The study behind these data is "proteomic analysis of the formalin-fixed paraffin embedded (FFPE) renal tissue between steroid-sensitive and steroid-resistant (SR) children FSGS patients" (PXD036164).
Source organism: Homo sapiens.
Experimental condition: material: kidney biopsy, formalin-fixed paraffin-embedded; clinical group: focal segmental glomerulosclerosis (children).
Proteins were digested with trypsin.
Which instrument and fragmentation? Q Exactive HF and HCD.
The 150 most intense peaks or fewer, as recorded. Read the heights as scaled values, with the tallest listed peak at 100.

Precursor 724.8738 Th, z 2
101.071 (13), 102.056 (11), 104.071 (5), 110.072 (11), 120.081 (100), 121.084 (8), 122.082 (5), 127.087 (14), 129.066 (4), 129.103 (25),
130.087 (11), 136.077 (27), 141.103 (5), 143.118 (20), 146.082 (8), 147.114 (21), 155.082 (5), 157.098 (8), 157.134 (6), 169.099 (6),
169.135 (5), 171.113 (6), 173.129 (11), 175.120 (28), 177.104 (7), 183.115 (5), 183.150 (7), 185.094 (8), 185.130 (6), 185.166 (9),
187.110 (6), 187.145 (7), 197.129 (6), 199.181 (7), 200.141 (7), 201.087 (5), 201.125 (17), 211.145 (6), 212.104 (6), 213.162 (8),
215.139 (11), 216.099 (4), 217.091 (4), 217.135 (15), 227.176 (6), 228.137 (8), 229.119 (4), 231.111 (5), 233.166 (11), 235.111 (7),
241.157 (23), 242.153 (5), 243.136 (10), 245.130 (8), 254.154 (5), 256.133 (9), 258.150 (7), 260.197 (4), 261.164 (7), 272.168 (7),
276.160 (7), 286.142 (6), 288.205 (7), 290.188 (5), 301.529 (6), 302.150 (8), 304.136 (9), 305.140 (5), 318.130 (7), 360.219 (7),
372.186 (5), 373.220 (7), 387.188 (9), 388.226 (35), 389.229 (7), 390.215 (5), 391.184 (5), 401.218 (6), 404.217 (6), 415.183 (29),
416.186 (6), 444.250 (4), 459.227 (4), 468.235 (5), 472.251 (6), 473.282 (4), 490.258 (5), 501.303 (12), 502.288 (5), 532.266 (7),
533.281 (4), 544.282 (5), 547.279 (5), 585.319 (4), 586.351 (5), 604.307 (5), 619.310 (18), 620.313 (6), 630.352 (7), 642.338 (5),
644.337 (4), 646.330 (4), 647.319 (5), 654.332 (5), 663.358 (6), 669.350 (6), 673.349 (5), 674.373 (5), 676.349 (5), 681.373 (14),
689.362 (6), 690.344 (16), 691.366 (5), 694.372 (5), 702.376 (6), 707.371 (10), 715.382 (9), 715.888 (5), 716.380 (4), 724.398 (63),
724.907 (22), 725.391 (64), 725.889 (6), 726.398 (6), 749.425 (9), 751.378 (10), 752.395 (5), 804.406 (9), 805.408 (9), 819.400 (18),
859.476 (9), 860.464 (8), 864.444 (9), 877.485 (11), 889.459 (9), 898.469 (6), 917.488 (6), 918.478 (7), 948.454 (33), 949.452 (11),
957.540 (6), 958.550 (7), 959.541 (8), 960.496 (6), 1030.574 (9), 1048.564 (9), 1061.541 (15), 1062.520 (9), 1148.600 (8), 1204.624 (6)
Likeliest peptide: (+27.99)-IVFLEEASQQEK, probability 90%
Mods: formylation on the N-terminus | Formula: C64H101N15O23 | Precursor mass error: +9.4 ppm | Matched intensity: 26% | Cleavages seen: 11 of 11 | Protein: Guanine deaminase (GDA, Q9Y2T3) | Protein positions: 42-53 | Protein's organism: Homo sapiens | Residues the ladder does not order: none
Ions assigned: 120.081 imm. F | 388.226 b3 | 129.103 y1-H2O | 241.157 b2 | 147.114 y1 | 619.310 y5 | 819.400 y7 | 690.344 y6 | 101.071 imm. Q | 501.303 b4 | 102.056 imm. E | 130.087 y1-NH3 | 387.188 y3-NH3 | 213.162 a2 | 121.084 imm. F M+1 | 532.266 y4 | 258.150 y2-H2O | 389.229 b3 M+1 | 276.160 y2 | 630.352 b5 | 620.313 y5 M+1 | 404.217 y3 | 654.332 y11++